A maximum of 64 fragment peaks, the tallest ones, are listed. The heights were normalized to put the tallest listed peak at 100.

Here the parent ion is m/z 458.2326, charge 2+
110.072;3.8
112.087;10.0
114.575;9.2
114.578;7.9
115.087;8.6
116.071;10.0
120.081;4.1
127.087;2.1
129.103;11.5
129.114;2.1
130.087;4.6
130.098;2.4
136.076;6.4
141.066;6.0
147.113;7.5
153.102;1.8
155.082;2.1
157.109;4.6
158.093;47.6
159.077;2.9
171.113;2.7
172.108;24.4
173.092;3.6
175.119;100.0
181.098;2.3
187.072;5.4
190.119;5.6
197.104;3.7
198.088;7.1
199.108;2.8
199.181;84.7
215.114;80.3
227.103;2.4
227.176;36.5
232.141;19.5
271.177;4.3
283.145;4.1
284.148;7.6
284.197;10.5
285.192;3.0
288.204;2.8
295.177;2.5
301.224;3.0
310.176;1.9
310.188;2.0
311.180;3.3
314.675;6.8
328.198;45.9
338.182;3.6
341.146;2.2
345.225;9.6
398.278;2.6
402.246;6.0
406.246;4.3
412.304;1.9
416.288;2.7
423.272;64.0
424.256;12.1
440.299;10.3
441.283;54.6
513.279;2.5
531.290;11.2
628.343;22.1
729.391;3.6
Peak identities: y1 = 175.119 | y2 = 288.204 | y3 = 402.246 | y4 = 531.290 | y5 = 628.343 | y5++ = 314.675 | y6 = 729.391 | b2 = 187.072 | y1-H2O = 157.109 | y1-NH3 = 158.093 | y2-NH3 = 271.177 | y4-H2O = 513.279 | a2 = 159.077 | PEN internal = 341.146 | imm R-NH3 = 112.087 | imm R = 129.114
Candidates: {"ADTPENLR": 0.99}
Modified residues: none; Precursor mass error: +5.3 ppm; Bonds covered: 6 of 7; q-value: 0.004; Precursor neutral mass: 914.451 Da; Specificity: one end was not made by the enzyme; Order taken from the database: A1-D2

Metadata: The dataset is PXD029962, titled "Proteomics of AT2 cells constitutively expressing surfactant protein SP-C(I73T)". Sample source (organism): Mus musculus. Sample details: strain: C57BL/6J; material: isolated lung alveolar type 2 cells; genotype: Sftpc I73T knock-in with Emc3 deletion in AT2 cells (I73T/CreERT;Emc3 flox/flox). Protein digestion was performed with trypsin. Spectra were recorded on Q Exactive HF using HCD fragmentation.